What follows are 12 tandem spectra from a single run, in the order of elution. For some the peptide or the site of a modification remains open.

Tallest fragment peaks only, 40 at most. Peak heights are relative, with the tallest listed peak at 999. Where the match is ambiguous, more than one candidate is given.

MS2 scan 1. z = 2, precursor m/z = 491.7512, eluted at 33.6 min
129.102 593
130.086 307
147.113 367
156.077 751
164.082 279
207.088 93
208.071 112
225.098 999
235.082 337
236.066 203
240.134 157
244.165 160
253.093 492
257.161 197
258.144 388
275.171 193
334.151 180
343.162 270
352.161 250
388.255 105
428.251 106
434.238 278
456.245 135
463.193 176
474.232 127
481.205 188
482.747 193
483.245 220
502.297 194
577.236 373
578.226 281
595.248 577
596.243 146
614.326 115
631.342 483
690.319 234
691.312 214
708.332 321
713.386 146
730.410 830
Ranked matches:
1. N(deam)HVENLQK: 0.99
Peak assignments: y1 (147.113), y2 (275.171), y3 (388.255), y4 (502.297), y5 (631.342), y6 (730.410), y7++ (434.238), b2 (253.093), b3 (352.161), b4 (481.205), b5 (595.248), b6 (708.332), y1-H2O (129.102), y1-NH3 (130.086), y2-H2O (257.161), y2-NH3 (258.144), y6-NH3 (713.386), b2-H2O (235.082), b2-NH3 (236.066), b3-H2O (334.151), b4-H2O (463.193), b5-H2O (577.236), b5-NH3 (578.226), b6-H2O (690.319), a2 (225.098), precursor-H2O++ (482.747), int. VEN (343.162), int. VENL (456.245), precursor-H2O++ M+1 (483.245)

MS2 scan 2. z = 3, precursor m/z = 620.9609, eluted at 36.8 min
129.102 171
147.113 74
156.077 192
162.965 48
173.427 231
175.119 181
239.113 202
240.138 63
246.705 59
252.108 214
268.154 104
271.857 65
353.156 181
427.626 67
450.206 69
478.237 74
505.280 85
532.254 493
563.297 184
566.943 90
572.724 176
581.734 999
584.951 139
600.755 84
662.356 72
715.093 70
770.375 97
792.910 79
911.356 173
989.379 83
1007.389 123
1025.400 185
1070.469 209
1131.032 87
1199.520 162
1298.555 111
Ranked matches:
1. HTNPIVEN(deam)GQTHPC(cam)QK: 0.95
Peak assignments: y1 (147.113), y4 (532.254), y6 (770.375), y9 (1070.469), y10 (1199.520), y11 (1298.555), b2 (239.113), b3 (353.156), b4 (450.206), b5 (563.297), b6 (662.356), y1-H2O (129.102)

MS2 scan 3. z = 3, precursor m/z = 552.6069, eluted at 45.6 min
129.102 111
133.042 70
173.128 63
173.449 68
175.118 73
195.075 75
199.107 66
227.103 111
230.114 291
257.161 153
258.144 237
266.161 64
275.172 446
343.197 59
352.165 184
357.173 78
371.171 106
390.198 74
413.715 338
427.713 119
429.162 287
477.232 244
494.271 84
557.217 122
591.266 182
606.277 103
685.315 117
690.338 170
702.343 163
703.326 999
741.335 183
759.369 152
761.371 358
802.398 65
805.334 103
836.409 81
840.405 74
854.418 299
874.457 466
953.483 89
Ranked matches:
1. HKEVSC(cam)LVPESN(deam)QK: 0.99
Peak assignments: y2 (275.172), y3 (390.198), y4 (477.232), y5 (606.277), y6 (703.326), y6++ (352.165), y7 (802.398), b2 (266.161), b4 (494.271), b6 (741.335), b6++ (371.171), b7 (854.418), b7++ (427.713), b8 (953.483), y1-H2O (129.102), y2-H2O (257.161), y2-NH3 (258.144), y4-H2O++ (230.114), y6-H2O (685.315), b7-H2O (836.409), int. PE-CO (199.107), int. PE (227.103), int. PESN(deam) (429.162), int. PESN(deam)Q (557.217), Imm-C(cam) (133.042)

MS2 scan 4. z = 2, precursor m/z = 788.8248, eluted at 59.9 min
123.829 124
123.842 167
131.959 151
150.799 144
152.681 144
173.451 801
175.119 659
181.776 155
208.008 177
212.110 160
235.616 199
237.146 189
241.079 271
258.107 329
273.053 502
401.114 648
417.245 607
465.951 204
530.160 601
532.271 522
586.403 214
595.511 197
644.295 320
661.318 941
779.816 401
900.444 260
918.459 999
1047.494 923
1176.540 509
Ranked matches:
1. C(pyrocam)EQEEEKEDLER: 0.75
Peak assignments: y1 (175.119), y3 (417.245), y4 (532.271), y5 (661.318), y7 (918.459), y8 (1047.494), y9 (1176.540), b2 (273.053), b3 (401.114), b4 (530.160), y5-NH3 (644.295), y7-H2O (900.444), precursor-H2O++ (779.816), int. EQ (258.107)

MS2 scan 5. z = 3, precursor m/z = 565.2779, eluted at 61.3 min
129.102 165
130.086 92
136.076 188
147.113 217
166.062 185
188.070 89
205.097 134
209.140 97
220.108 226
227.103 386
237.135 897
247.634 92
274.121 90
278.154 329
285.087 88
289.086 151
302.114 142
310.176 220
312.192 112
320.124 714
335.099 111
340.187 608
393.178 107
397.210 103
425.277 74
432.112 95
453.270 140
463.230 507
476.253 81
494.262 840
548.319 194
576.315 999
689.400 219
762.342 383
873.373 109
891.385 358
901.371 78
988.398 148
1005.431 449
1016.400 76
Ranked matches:
1. VHPEIINEN(-nh3)GNPSYK: 0.35
2. VHPEIINENGN(-nh3)PSYK: 0.35
Positional isomers that this scan does not fully resolve.
Peak assignments (first sequence): y1 (147.113), y2 (310.176), y3 (397.210), y4 (494.262), y4++ (247.634), y7 (762.342), y8 (891.385), y9 (1005.431), b2 (237.135), b4 (463.230), b5 (576.315), b6 (689.400), y1-H2O (129.102), y1-NH3 (130.086), y4-H2O (476.253), y8-H2O (873.373), y9-NH3 (988.398), a2 (209.140), a5 (548.319), int. PE (227.103), int. PEI (340.187), int. PEII (453.270), Imm-Y (136.076)

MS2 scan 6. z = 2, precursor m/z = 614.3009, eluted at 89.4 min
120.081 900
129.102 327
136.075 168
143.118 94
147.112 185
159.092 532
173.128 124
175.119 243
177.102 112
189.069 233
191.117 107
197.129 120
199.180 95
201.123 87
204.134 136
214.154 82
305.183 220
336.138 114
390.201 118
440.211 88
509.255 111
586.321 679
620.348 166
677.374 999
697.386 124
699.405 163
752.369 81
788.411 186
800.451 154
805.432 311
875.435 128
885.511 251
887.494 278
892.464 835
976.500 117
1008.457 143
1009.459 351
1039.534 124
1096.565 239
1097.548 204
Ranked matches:
1. MGFSQGGQFLR: 0.99
Peak assignments: y1 (175.119), y5 (620.348), y6 (677.374), y7 (805.432), y8 (892.464), y9 (1039.534), b2 (189.069), b3 (336.138), y7-NH3 (788.411), y8-NH3 (875.435), Imm-F (120.081)

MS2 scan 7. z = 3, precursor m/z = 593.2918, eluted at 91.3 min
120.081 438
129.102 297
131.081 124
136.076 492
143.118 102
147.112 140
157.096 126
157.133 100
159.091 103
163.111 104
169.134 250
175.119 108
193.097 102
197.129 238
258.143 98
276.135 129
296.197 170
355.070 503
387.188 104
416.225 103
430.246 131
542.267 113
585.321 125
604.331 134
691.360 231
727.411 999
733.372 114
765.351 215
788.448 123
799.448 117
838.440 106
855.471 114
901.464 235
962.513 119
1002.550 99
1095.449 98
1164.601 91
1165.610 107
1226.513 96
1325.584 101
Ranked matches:
1. GVVPVVMDC(cam)ESTVQEK via the M+1 peak: 0.90
Peak assignments: y1 (147.112), y5 (604.331), y6 (691.360), y9 (1095.449), y10 (1226.513), y11 (1325.584), b2 (157.096), y2-H2O (258.143), y3-NH3 (387.188), a2 (129.102)

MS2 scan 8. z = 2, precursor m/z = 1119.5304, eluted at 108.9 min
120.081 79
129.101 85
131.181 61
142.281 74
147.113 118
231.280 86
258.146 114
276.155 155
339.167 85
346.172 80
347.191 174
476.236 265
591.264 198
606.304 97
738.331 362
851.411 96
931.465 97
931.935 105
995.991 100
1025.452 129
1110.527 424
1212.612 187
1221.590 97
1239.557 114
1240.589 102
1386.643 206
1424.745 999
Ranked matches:
1. ETQQLC(cam)HQTLFIFDEAEK via the M+1 peak: 0.99
Peak assignments: y1 (147.113), y2 (276.155), y3 (347.191), y4 (476.236), y5 (591.264), y6 (738.331), y7 (851.411), y10 (1212.612), b8 (1025.452), b10 (1239.557), b11 (1386.643), y1-H2O (129.101), y2-H2O (258.146), precursor-NH3++ (1110.527), Imm-F (120.081)

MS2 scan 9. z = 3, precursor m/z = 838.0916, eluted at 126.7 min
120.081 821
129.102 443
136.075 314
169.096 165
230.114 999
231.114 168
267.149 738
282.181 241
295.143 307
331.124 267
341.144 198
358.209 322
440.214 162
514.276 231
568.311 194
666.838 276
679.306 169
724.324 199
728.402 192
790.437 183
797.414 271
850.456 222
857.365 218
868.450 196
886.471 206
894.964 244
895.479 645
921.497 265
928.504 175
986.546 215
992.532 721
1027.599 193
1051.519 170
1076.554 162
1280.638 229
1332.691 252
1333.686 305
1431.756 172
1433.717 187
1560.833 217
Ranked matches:
1. FFTDNVPALVQGFHAAPQDVKPN: 0.90
Peak assignments: y2 (230.114), y3 (358.209), y7 (797.414), y8 (868.450), y10 (1076.554), y12 (1280.638), y17++ (894.964), b2 (295.143), b6 (724.324), y17-NH3++ (886.471), y19-H2O++ (992.532), a2 (267.149), int. PA (169.096), int. PAL (282.181), int. TDN (331.124), int. PQD (341.144), int. PQDV (440.214), int. PQDVK (568.311), Imm-F (120.081)

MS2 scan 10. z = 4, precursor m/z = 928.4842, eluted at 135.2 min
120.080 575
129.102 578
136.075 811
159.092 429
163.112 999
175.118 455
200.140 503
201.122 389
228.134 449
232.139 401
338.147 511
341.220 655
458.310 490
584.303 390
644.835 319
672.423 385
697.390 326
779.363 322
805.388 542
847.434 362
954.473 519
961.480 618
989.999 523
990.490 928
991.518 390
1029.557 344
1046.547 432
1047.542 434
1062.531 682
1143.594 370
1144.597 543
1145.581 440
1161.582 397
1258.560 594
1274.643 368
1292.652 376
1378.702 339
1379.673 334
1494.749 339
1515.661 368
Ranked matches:
1. EHAPFLVANATHIYGASAGALTATALVTGVC(cam)LGEAGAK via the M+1 peak: 0.60
Peak assignments: y8 (805.388), y10 (961.480), y11 (1062.531), y12 (1161.582), b3 (338.147), b12++ (644.835), b19++ (954.473), b20++ (989.999), b21++ (1046.547), y1-H2O (129.102), y2-H2O (200.140), y2-NH3 (201.122), y12-H2O (1143.594), b8-H2O (847.434), Imm-F (120.080), Imm-Y (136.075), y12-H2O M+1 (1144.597)

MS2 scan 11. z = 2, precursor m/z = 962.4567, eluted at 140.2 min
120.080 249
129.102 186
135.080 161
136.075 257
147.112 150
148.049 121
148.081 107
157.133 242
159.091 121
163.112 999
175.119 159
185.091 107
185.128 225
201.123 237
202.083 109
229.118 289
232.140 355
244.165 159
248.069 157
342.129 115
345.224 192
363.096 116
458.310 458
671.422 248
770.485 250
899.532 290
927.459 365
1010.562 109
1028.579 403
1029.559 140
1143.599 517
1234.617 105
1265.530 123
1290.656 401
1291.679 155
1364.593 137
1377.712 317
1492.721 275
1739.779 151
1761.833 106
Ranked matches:
1. AISC(cam)DSFDEEVNVLIGR: 0.99
Peak assignments: y1 (175.119), y2 (232.140), y3 (345.224), y4 (458.310), y6 (671.422), y7 (770.485), y8 (899.532), y9 (1028.579), y10 (1143.599), y11 (1290.656), y12 (1377.712), y13 (1492.721), y15 (1739.779), b2 (185.128), y9-H2O (1010.562), a2 (157.133), a3 (244.165), int. IS (201.123), int. EV (229.118), int. SC(cam) (248.069), int. SC(cam)D (363.096), Imm-F (120.080)

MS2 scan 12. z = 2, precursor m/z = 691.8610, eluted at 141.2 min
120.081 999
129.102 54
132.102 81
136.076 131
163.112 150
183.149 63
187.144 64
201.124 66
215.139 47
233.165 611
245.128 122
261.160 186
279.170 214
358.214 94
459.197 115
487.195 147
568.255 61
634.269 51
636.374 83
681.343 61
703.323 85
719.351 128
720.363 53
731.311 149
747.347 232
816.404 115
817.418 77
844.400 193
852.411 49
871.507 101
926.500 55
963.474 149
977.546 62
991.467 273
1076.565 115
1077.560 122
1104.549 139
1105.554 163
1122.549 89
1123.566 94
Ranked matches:
1. LFYADHPFIFL: 0.99
Peak assignments: y1 (132.102), y2 (279.170), y5 (636.374), y9 (1122.549), b2 (261.160), b6 (747.347), b7 (844.400), b8 (991.467), b9 (1104.549), a2 (233.165), a6 (719.351), a7 (816.404), a8 (963.474), int. PF (245.128), int. PFI (358.214), int. YADH (487.195), Imm-F (120.081), Imm-Y (136.076), b9 M+1 (1105.554)

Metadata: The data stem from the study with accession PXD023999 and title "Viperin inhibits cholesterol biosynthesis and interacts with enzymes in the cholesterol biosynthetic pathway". Organism(s): Homo sapiens. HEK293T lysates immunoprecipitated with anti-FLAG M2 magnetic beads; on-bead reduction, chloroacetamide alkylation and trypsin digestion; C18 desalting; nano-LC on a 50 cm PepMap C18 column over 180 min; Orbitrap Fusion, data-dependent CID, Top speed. Sample details: strain: HEK293T; material: cells; genotype: 3x-FLAG-viperin overexpression; treatment: anti-FLAG pull-down; extract: anti-FLAG immunoprecipitation. Enzyme: trypsin. How were the spectra acquired? On Orbitrap Fusion, using HCD.